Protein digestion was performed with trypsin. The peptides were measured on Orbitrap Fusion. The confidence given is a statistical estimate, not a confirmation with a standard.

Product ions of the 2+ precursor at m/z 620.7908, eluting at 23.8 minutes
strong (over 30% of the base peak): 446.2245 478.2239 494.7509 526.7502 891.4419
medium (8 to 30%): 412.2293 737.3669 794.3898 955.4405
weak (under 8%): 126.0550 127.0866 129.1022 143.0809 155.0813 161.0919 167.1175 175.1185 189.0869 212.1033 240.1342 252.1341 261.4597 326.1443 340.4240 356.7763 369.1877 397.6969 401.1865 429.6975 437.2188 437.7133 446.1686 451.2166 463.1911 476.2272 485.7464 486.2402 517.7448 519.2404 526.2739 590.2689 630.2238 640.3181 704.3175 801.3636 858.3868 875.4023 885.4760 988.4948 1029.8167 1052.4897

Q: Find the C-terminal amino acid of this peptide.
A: R, that is, arginine.

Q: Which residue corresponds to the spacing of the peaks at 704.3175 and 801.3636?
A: Gap: 97.0461 | Match: proline (P) | Residue mass: 97.0528

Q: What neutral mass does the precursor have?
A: From (m/z − 1.00728) × 2 we get 1239.567 Da.

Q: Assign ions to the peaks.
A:
y1 175.12
y4 476.23
y5 590.27
y6 704.32
y7 801.36
y7^2+ 401.19
y8 858.39
y8^2+ 429.70
y9 955.44
y9^2+ 478.22
y10 1052.49
y10^2+ 526.75
b2 189.09
y4-CH4SO 412.23
y5-CH4SO 526.27
y6-CH4SO 640.32
y7-CH4SO 737.37
y7-CH4SO^2+ 369.19
y8-CH4SO 794.39
y8-CH4SO^2+ 397.70
y9-CH4SO 891.44
y9-CH4SO^2+ 446.22
y10-CH4SO 988.49
y10-CH4SO^2+ 494.75
a2 161.09
int. PPG 252.13
int. PNN 326.14

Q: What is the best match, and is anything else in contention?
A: STPPGPNNPGM(ox)R
Confidence: firm, 98%